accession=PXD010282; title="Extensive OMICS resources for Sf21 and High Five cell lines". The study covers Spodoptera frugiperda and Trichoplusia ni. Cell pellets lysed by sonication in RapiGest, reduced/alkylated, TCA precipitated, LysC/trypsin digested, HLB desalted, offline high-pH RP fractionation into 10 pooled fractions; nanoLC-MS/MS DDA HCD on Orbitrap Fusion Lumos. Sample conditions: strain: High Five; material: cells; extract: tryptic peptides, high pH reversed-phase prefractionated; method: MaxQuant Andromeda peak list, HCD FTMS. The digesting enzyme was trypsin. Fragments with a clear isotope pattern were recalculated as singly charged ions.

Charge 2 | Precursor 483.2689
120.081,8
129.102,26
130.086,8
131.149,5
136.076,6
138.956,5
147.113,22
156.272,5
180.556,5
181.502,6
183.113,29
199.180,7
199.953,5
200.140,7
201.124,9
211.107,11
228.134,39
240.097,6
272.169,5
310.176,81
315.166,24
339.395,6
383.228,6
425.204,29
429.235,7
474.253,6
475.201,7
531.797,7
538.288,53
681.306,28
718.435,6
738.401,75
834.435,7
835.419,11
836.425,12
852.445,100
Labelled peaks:
147.113: y1
310.176: y2
425.204: y3
538.288: y4
738.401: y6
852.445: y7
228.134: b2
315.166: b3
129.102: y1-H2O
130.086: y1-NH3
834.435: y7-H2O
835.419: y7-NH3
211.107: b2-NH3
200.140: a2
183.113: SI-H2O internal
201.124: SI internal
429.235: SIID internal
136.076: Imm-Y
Leading candidate: INSIIDYK
Reliability: near certain, 99%
Modifications: none; Formula: C44H72N10O14; Monoisotopic mass: 964.5229 Da; Error: +0.3 ppm; Backbone bonds with an ion: 7 of 7; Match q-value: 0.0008; Species: Trichoplusia ni; Measured neutral mass: 964.523 Da